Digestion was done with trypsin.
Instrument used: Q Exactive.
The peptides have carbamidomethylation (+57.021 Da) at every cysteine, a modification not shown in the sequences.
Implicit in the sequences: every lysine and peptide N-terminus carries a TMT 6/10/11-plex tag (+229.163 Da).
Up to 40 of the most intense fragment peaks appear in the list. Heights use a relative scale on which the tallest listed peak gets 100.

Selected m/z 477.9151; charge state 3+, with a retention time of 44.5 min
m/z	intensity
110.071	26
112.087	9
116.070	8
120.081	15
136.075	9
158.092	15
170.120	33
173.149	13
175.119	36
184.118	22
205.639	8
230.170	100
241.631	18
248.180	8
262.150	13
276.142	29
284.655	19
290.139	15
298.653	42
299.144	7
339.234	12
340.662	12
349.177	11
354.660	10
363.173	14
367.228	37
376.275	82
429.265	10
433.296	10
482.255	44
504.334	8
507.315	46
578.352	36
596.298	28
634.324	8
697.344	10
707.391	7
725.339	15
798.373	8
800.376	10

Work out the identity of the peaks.
immonium H	110.071
b1^2	184.118
tag ion	230.170
b2^2	241.631
b3-17^2	290.139
b3^2	298.653
a1	339.234
b4-17^2	354.660
b4^2	363.173
b1	367.228
y1	376.275
b2	482.255
y2	507.315
y3	578.352
b3	596.298
a4	697.344
y4	707.391
b4	725.339

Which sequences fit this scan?
1. HDNEEAMK (secure, 99%)

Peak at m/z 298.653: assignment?
That's b3^2 at m/z 298.653, in other words the first 3 residues (HDN), charge 2+.

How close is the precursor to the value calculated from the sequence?
The error is +0.4 ppm, given a calculated m/z of 477.9149.

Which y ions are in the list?
y1, y2, y3 and y4.